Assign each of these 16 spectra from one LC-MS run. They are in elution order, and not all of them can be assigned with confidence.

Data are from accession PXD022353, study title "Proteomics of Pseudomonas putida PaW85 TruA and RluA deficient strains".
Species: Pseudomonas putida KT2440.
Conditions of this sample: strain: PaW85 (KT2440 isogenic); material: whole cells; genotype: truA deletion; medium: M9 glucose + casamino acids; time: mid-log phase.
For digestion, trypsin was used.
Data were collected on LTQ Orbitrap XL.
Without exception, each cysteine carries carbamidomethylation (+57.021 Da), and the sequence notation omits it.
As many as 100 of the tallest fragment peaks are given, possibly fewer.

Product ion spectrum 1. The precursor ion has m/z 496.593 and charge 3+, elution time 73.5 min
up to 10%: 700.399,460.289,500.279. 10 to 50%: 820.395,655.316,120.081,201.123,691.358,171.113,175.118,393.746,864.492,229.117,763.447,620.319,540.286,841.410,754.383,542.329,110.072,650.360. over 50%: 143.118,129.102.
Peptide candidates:
- KGSVQFSVDEHVR (confidence 0.99)
Matched intensity: 28%; Cleavages seen: 6 of 12; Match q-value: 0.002; Source protein: Beta-ketothiolase BktB (bktB, Q88GH0); Residues: 210-222; Protein's organism: Pseudomonas putida; Order not fixed by the main ion series: K1-Q5, E10-V12
Annotated peaks: 110.072 = immonium H | 120.081 = immonium F | 175.118 = y1+ | 500.279 = b5+ | 540.286 = y4+ | 655.316 = y5+ | 754.383 = y6+ | 841.410 = y7+

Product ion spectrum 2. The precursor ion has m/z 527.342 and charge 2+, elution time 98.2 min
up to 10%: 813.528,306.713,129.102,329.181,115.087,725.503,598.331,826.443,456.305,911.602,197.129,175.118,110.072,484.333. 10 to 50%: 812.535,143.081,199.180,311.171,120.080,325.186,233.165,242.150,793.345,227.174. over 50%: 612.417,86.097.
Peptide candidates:
- AAVSLPVIRK (confidence 0.90)
Matched intensity: 71%; Cleavages seen: 4 of 9; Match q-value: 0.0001; Source protein: Indole-3-glycerol phosphate synthase (trpC, Q88QR6); Residues: 114-123; Protein's organism: Pseudomonas putida; Order not fixed by the main ion series: P6-K10
Annotated peaks: 86.097 = immonium L/I | 115.087 = a2+ | 129.102 = y1-H2O+ | 143.081 = b2+ | 197.129 = internal PV | 242.150 = b3+ | 306.713 = y5++ | 311.171 = b4-H2O+ | 329.181 = b4+ | 456.305 = y8++ | 612.417 = y5+ | 725.503 = y6+ | 812.535 = y7+ | 911.602 = y8+

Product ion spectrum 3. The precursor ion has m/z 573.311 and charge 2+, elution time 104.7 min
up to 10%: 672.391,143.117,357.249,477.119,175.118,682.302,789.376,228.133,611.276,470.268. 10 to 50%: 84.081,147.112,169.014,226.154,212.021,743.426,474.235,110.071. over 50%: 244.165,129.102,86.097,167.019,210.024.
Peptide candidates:
- (-17.03)-QYKAVTDLPK (confidence 0.99)
Matched intensity: 66%; Cleavages seen: 5 of 9; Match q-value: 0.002; Source protein: Small ribosomal subunit protein uS8 (rpsH, Q88QM1); Residues: 85-94; Protein's organism: Pseudomonas putida; Order not fixed by the main ion series: Q1-K3, V5-D7
Annotated peaks: 84.081 = immonium K-NH3 | 86.097 = immonium L/I | 129.102 = y1-H2O+ | 147.112 = y1+ | 226.154 = y2-H2O+ | 244.165 = y2+ | 357.249 = y3+ | 474.235 = b4+ | 672.391 = y6+ | 743.426 = y7+ | 789.376 = b7+

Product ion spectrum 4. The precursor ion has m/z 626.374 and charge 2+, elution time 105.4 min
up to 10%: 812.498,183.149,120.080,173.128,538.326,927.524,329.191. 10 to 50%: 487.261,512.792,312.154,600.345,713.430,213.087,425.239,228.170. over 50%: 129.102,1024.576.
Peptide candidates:
- KVPDVLIGTPGR (confidence 0.99)
Matched intensity: 66%; Cleavages seen: 7 of 11; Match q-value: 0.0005; Source protein: ATP-dependent DEAD-box RNA helicase require for 50S ribosomal subunit biogenesis (srmB, Q88ED3); Residues: 120-131; Protein's organism: Pseudomonas putida; Order not fixed by the main ion series: K1-V2, G8-T9, P10-R12
Annotated peaks: 213.087 = internal PD | 228.170 = b2+ | 312.154 = internal VPD | 329.191 = y3+ | 425.239 = internal PDVL | 487.261 = y5+ | 512.792 = y10++ | 538.326 = internal PDVLI | 600.345 = y6+ | 713.430 = y7+ | 812.498 = y8+ | 927.524 = y9+ | 1024.576 = y10+

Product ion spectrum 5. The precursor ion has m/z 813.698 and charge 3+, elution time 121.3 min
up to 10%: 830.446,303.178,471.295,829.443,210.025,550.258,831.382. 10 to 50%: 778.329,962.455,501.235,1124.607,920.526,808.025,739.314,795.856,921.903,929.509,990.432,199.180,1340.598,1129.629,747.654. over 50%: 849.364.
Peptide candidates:
- KAMEHAAEEEVDHLAWCEQR (confidence 0.90)
Matched intensity: 63%; Cleavages seen: 7 of 19; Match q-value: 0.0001; Source protein: 3-demethoxyubiquinol 3-hydroxylase (coq7, Q88QR1); Residues: 85-104; Protein's organism: Pseudomonas putida; Order not fixed by the main ion series: K1-E4, A6-D12, W16-E18, Q19-R20
Annotated peaks: 303.178 = y2+ | 550.258 = y8++ | 739.314 = b13++ | 778.329 = y5+ | 795.856 = b14++ | 808.025 = p-NH3+++ | 831.382 = b15++ | 849.364 = y6+ | 921.903 = y15++ | 962.455 = y7+ | 990.432 = y16++ | 1340.598 = b12+

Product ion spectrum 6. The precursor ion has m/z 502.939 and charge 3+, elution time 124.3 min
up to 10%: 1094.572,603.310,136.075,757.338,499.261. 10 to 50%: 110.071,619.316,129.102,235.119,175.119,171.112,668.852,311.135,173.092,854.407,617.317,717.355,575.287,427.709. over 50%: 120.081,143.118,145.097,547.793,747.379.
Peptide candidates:
- GIVAQALHGDLEQR (confidence 0.90)
Matched intensity: 43%; Cleavages seen: 5 of 13; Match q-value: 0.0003; Source protein: ATP-dependent RNA helicase, specific for 23S rRNA (dbpA, Q88D75); Residues: 268-281; Protein's organism: Pseudomonas putida; Order not fixed by the main ion series: G1-I2, A4-L7, G9-Q13
Annotated peaks: 110.071 = immonium H | 143.118 = a2+ | 171.112 = b2+ | 175.119 = y1+ | 427.709 = y7++ | 575.287 = y10-NH3++ | 619.316 = y11++ | 668.852 = y12++ | 717.355 = y6+ | 854.407 = y7+

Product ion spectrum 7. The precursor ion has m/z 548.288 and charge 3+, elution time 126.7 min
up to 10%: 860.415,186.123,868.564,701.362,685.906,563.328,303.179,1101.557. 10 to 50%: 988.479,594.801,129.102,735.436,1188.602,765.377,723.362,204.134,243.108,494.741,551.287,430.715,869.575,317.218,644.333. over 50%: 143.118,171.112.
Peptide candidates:
- IGANVSIGAHCFIGAR (confidence 0.98)
Matched intensity: 76%; Cleavages seen: 11 of 15; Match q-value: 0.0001; Source protein: UDP-3-O-acylglucosamine N-acyltransferase (lpxD, Q88MH0); Residues: 131-146; Protein's organism: Pseudomonas putida; Order not fixed by the main ion series: G8-A9, F12-I13, G14-R16
Annotated peaks: 143.118 = a2+ | 171.112 = b2+ | 243.108 = internal GAN | 303.179 = y3+ | 430.715 = y7++ | 494.741 = y9++ | 551.287 = y10++ | 563.328 = y5+ | 594.801 = y11++ | 644.333 = y12++ | 701.362 = y13++ | 723.362 = y6+ | 765.377 = y15++ | 860.415 = y7+ | 988.479 = y9+ | 1101.557 = y10+ | 1188.602 = y11+

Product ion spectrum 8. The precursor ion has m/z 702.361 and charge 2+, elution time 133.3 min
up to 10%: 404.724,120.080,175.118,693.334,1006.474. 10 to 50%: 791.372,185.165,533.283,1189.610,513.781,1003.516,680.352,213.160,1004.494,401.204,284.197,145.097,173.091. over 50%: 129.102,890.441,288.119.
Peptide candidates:
- TADLLVAQMQADK (confidence 0.90)
Matched intensity: 56%; Cleavages seen: 5 of 12; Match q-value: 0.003; Source protein: Glutathione hydrolase proenzyme (ggt, Q88E09); Residues: 221-233; Protein's organism: Pseudomonas putida; Order not fixed by the main ion series: T1-A2, A7-K13
Annotated peaks: 129.102 = y1-H2O+ | 145.097 = a2+ | 173.091 = b2+ | 284.197 = internal LVA | 288.119 = b3+ | 401.204 = b4+ | 791.372 = y7+ | 890.441 = y8+ | 1003.516 = y9+

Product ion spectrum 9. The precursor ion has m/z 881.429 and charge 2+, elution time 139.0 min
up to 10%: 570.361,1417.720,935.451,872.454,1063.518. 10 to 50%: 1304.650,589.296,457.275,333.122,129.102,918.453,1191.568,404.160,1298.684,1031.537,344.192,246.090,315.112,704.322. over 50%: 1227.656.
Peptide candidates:
- MNSMAPVITIDGPSGSGK (confidence 0.90)
Matched intensity: 70%; Cleavages seen: 8 of 17; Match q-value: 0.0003; Source protein: Cytidylate kinase (cmk, Q88M04); Residues: 1-18; Protein's organism: Pseudomonas putida; Order not fixed by the main ion series: M1-N2, P6-V7, T9-I10, G12-K18
Annotated peaks: 129.102 = y1-H2O+ | 246.090 = b2+ | 315.112 = b3-H2O+ | 333.122 = b3+ | 404.160 = internal NSMA | 589.296 = y7+ | 704.322 = y8+ | 918.453 = y10+ | 1031.537 = y11+ | 1227.656 = y13+ | 1298.684 = y14+
Further peaks fit a co-eluting peptide: TNKIIQQLEAEQMSK (2+), giving 344.192 = b3+ | 457.275 = b4+ | 570.361 = b5+ | 935.451 = y8+ | 1191.568 = y10+ | 1304.650 = y11+

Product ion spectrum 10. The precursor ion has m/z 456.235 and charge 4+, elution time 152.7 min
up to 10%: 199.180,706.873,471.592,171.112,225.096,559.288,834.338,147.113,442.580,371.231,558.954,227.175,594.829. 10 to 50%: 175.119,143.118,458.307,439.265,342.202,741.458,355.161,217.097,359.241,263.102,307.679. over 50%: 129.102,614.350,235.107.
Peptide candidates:
- FDFSHFEAVKPEQIK (confidence 0.50)
- FDFSHFEAVKPEQLK (confidence 0.50)
Annotated peaks, taking the likeliest candidate: 129.102 = y1-H2O+ | 147.113 = y1+ | 235.107 = a2+ | 263.102 = b2+ | 307.679 = y5++ | 355.161 = internal PEQ | 371.231 = y3-NH3+ | 442.580 = y11+++ | 471.592 = y12+++ | 558.954 = y14+++ | 594.829 = y10++ | 614.350 = y5+ | 706.873 = y12++

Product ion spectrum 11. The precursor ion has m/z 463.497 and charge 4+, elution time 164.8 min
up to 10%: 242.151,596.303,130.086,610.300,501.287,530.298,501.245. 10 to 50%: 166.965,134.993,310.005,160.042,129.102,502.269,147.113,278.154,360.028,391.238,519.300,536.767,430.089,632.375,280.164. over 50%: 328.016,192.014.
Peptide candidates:
- TNKEKVDADAFLQLMK (confidence 0.90)
Matched intensity: 28%; Cleavages seen: 7 of 15; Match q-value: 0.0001; Source protein: Uncharacterized protein (PP_5651, A0A140FWK1); Residues: 212-227; Protein's organism: Pseudomonas putida; Order not fixed by the main ion series: T1-D9
Annotated peaks: 129.102 = y1-H2O+ | 130.086 = y1-NH3+ | 147.113 = y1+ | 278.154 = y2+ | 391.238 = y3+ | 501.245 = b9++ | 501.287 = y4-H2O+ | 502.269 = y4-NH3+ | 519.300 = y4+ | 536.767 = b10++ | 610.300 = b11++ | 632.375 = y5+

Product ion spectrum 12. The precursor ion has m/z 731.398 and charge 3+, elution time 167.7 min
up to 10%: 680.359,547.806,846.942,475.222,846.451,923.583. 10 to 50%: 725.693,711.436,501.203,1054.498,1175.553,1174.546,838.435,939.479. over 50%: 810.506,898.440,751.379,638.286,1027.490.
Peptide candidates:
- AGVKEILVISQDTSAYGVDVK (confidence 0.45)
- AGVKELLVISQDTSAYGVDVK (confidence 0.45)
Annotated peaks, taking the likeliest candidate: 680.359 = y6+ | 711.436 = b7+ | 810.506 = b8+ | 838.435 = y8+ | 923.583 = b9+ | 939.479 = y9+ | 1054.498 = y10+
Further peaks fit a co-eluting peptide: GAGTFEFLYENGR (2+), giving 475.222 = y4+ | 638.286 = y5+ | 898.440 = y7+ | 1174.546 = y9+

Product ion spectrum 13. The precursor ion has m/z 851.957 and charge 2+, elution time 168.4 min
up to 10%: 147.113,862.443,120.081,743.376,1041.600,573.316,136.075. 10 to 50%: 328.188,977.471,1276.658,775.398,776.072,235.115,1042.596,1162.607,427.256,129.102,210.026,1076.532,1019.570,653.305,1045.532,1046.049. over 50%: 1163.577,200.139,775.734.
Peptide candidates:
- LDVVISVDTSTPAVMR (confidence 0.90)
Matched intensity: 42%; Cleavages seen: 7 of 15; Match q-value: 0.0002; Source protein: Dihydropteroate synthase (folP, Q88DV2); Residues: 96-111; Protein's organism: Pseudomonas putida; Order not fixed by the main ion series: L1-V3, T9-T11, P12-R16
Annotated peaks: 328.188 = b3+ | 427.256 = b4+ | 573.316 = y5+ | 743.376 = y7-H2O+ | 862.443 = y8+ | 977.471 = y9+ | 1076.532 = y10+ | 1163.577 = y11+ | 1276.658 = y12+

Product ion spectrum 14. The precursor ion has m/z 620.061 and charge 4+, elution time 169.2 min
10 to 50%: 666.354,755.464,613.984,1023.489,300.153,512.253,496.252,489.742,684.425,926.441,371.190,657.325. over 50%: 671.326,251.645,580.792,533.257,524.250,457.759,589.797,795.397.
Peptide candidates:
- RIAGQDHEASLYLPMEGLASYR (confidence 0.90)
Matched intensity: 70%; Cleavages seen: 9 of 21; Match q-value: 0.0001; Source protein: Aminotransferase (amaC, Q88GX7); Residues: 55-76; Protein's organism: Pseudomonas putida; Order not fixed by the main ion series: R1-A9, G17-L18, A19-R22
Annotated peaks: 300.153 = internal EGL | 371.190 = internal EGLA | 489.742 = b9++ | 496.252 = y4+ | 512.253 = y9++ | 524.250 = b10-H2O++ | 533.257 = b10++ | 580.792 = b11-H2O++ | 589.797 = b11++ | 666.354 = y6+ | 671.326 = b12++ | 795.397 = y7+ | 926.441 = y8+ | 1023.489 = y9+

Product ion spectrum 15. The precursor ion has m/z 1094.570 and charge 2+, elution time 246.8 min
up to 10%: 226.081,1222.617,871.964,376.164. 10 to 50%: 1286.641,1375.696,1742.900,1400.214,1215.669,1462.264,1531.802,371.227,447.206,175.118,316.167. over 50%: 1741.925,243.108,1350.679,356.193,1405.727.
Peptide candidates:
- MPFAPLGVCPEFGSSLLLPR (confidence 0.90)
Matched intensity: 33%; Cleavages seen: 6 of 19; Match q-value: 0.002; Source protein: Enoyl-CoA hydratase/isomerase family protein (PP_3732, Q88GJ0); Residues: 127-146; Protein's organism: Pseudomonas putida; Order not fixed by the main ion series: M1-F3, P5-L6, G7-V8, P10-P19
Annotated peaks: 175.118 = y1+ | 316.167 = internal PFA | 376.164 = b3+ | 447.206 = b4+ | 1215.669 = y11+ | 1375.696 = y12+ | 1531.802 = y14+ | 1741.925 = y16+

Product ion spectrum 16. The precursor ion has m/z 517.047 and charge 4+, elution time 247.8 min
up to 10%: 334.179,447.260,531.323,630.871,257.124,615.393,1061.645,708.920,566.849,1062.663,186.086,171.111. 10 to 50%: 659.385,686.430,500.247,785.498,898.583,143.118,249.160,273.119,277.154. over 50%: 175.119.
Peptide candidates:
- AVYLMAVGGAAYLVAQAIRK (confidence 0.99)
Matched intensity: 60%; Cleavages seen: 12 of 19; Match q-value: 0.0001; Source protein: Fumarate hydratase class I (PP_0897, Q88PF3); Residues: 432-451; Protein's organism: Pseudomonas putida; Order not fixed by the main ion series: A1-V2, M5-A6, G9-A10, Q16-K20
Annotated peaks: 143.118 = a2+ | 171.111 = b2+ | 186.086 = internal GGA | 249.160 = internal YL-CO | 257.124 = internal GGAA | 277.154 = internal YL | 334.179 = b3+ | 447.260 = b4+ | 531.323 = y9++ | 566.849 = y10++ | 615.393 = y5+ | 630.871 = y12++ | 659.385 = y13++ | 686.430 = y6+ | 708.920 = y14++ | 785.498 = y7+ | 898.583 = y8+ | 1061.645 = y9+